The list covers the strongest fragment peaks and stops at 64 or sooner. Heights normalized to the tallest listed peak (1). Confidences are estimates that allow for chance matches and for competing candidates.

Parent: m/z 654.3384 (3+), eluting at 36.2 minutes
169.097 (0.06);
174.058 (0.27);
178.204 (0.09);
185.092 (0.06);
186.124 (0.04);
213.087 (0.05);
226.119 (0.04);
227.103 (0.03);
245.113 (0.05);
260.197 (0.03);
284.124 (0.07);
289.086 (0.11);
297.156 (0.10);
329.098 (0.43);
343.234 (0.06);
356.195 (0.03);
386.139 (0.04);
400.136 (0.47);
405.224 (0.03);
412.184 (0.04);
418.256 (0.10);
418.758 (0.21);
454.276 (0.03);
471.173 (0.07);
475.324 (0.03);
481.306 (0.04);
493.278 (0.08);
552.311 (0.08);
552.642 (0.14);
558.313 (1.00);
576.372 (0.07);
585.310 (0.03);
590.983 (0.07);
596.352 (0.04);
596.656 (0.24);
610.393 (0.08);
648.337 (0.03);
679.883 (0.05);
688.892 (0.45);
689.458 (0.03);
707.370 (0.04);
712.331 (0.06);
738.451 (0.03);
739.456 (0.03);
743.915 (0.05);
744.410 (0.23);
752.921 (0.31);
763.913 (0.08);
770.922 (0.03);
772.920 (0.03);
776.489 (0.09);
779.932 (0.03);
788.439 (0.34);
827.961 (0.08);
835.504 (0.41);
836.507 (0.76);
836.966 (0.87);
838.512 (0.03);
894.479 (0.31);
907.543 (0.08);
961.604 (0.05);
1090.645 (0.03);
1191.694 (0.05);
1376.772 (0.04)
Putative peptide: [Acetyl]-MDPAQGQTEGKSLTSKLK
Est. probability: 99%
Alternative assignments: none found
Molecular formula: C82H141N23O30S | Theoretical neutral mass: 1959.9935 Da | Share of listed intensity explained: 59% | Bond coverage: 13 of 17 | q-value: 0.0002 | From protein: Uncharacterized protein (LOC112289960, A0A2K1JQR6) | Order not shown by the fragments: G6-Q7, G10-K11, S15-K16, L17-K18
Assignments: 260.20 y2 | 475.32 y4 | 576.37 y5 | 689.46 y6 | 776.49 y7 | 961.60 y9 | 481.31 y9++ | 1090.65 y10 | 1191.69 y11 | 596.35 y11++ | 1376.77 y13 | 688.89 y13++ | 752.92 y14++ | 788.44 y15++ | 836.97 y16++ | 558.31 y16+++ | 894.48 y17++ | 596.66 y17+++ | 174.06 b1 | 289.09 b2 | 386.14 b3 | 679.88 y13-H2O++ | 743.92 y14-H2O++ | 744.41 y14-NH3++ | 779.93 y15-NH3++ | 827.96 y16-H2O++ | 648.34 parent-H2O+++ | 169.10 int. PA | 185.09 int. DP-CO | 186.12 int. GK | 213.09 int. DP | 284.12 int. DPA | 297.16 int. PAQ | 412.18 int. DPAQ

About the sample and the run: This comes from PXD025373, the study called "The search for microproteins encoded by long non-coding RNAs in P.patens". The biological material was derived from Physcomitrium patens. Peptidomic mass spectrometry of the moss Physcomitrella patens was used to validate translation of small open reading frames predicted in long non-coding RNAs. Endogenous peptide extraction as described previously; LC-MS/MS on a Q Exactive HF. Sample conditions: material: gametophore; extract: endogenous peptides. The peptides were analyzed without enzymatic digestion. Instrument: Q Exactive HF; fragmentation: HCD.